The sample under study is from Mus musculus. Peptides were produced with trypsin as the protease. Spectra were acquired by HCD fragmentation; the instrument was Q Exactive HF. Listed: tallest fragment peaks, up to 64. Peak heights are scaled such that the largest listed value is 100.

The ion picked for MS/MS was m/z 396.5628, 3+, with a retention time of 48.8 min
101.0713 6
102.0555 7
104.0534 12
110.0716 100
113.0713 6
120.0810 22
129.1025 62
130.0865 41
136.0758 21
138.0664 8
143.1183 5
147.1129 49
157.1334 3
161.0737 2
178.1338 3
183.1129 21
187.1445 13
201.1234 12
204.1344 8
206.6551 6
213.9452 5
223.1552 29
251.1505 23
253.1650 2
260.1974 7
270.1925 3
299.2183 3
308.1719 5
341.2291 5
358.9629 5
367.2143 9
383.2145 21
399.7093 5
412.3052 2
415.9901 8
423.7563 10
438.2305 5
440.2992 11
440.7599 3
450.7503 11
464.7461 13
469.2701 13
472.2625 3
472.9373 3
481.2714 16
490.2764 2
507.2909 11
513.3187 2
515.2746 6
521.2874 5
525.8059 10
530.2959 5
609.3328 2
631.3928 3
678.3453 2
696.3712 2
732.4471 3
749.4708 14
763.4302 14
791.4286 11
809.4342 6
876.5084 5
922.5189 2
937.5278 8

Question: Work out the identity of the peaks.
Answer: 147.1129 [y1+], 260.1974 [y2+], 749.4708 [y6+], 440.7599 [y7++], 937.5278 [y8+], 469.2701 [y8++], 525.8059 [y9++], 251.1505 [b2+], 308.1719 [b3+], 383.2145 [b7++], 464.7461 [b8++], 521.2874 [b9++], 129.1025 [y1-H2O+], 130.0865 [y1-NH3+], 732.4471 [y6-NH3+], 223.1552 [a2+], 270.1925 [internal-LR], 490.2764 [internal-GLRY], 104.0534 [Imm-M], 110.0716 [Imm-H], 136.0758 [Imm-Y]

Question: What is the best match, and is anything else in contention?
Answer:
1. HLGMGLRYLK	almost certain

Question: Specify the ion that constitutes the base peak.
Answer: That peak, m/z 110.0716, is Imm-H: the immonium ion of histidine.

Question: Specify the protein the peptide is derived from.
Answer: Non-lysosomal glucosylceramidase (Gba2, Q69ZF3), residues 105 to 114.